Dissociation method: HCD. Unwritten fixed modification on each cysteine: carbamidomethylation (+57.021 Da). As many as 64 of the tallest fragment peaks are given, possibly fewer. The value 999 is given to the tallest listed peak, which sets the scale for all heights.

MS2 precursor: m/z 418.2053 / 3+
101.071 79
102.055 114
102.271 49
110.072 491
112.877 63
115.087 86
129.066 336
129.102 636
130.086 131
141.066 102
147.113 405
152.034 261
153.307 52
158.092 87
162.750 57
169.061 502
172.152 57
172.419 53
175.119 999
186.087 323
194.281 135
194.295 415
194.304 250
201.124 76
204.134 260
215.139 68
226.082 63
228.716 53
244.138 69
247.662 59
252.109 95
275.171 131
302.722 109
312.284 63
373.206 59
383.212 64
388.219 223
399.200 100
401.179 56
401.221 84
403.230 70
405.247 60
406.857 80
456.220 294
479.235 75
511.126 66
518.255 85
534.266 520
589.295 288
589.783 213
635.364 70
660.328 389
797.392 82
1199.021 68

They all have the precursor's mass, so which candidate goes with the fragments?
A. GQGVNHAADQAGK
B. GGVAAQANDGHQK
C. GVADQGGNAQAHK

GQGVNHAADQAGK, listed as A. Matches (b and y ions) = 12 for A, 2 for B and 1 for C.

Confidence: secure
Annotated peaks:
101.071,imm Q
110.072,imm H
129.066,int AG
129.102,y1-H2O
130.086,y1-NH3
147.113,y1
158.092,a2
169.061,b2-NH3
186.087,b2
204.134,y2
226.082,b3-NH3
252.109,int NH
275.171,y3
399.200,y8++
403.230,y4
456.220,b5
518.255,y5
534.266,y11++
589.295,y6
589.783,y12-NH3++
660.328,y7
797.392,y8